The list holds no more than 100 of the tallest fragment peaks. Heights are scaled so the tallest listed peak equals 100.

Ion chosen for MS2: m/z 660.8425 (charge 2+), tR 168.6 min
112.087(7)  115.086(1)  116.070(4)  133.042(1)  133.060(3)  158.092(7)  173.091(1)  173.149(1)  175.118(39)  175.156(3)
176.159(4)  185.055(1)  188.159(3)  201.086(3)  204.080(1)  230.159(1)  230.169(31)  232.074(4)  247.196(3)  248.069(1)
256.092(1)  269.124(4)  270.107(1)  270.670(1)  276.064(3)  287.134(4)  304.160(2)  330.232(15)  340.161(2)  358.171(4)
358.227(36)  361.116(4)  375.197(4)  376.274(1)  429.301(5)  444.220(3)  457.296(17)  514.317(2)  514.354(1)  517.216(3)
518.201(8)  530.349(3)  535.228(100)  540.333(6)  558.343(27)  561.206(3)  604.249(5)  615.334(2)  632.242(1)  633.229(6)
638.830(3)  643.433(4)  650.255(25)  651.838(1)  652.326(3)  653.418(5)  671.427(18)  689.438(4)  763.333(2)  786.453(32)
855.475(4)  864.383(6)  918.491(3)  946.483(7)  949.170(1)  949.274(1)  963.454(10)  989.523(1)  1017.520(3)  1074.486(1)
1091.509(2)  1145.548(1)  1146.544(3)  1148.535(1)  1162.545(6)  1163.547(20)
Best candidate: [TMT6plex]-QVTIN[Deamidated]C[Carbamidomethyl]AER
Estimated probability: 99%
Modified residues: a TMT 6/10/11-plex tag on the N-terminus, deamidation on N5 and carbamidomethylation on C6; Observed mass: 1319.670 Da; Residues the ladder does not order: none
Matched peaks:
y1: 175.118
y2: 304.160
y3: 375.197
y4: 535.228
y5: 650.255
y6: 763.333
y7: 864.383
y8: 963.454
b1: 358.227
b2: 457.296
b3: 558.343
b4: 671.427
b5: 786.453
b6: 946.483
b7: 1017.520
y1-NH3: 158.092
y2-NH3: 287.134
y3-NH3: 358.171
y4-H2O: 517.216
y4-NH3: 518.201
y5-H2O: 632.242
y5-NH3: 633.229
b3-H2O: 540.333
b4-H2O: 653.418
a1: 330.232
a2: 429.301
a3: 530.349
a4: 643.433
a6: 918.491
a7: 989.523
p-H2O++: 651.838
p-NH3++: 652.326
int(AE-CO): 173.091
int(AE): 201.086
int(C[Carbamidomethyl]A-CO): 204.080
int(C[Carbamidomethyl]A): 232.074
int(N[Deamidated]C[Carbamidomethyl]-CO): 248.069
int(N[Deamidated]C[Carbamidomethyl]): 276.064
int(C[Carbamidomethyl]AE): 361.116
Imm-R-NH3: 112.087
Imm-C(cam): 133.042
cleaved tag: 230.169

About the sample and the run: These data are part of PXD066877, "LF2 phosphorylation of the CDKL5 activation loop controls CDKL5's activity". The sample is from Chlamydomonas reinhardtii. Recorded for this sample: method: TMT 6-plex, Q Exactive Plus. The proteins were cleaved with trypsin. Fragmentation mode: HCD.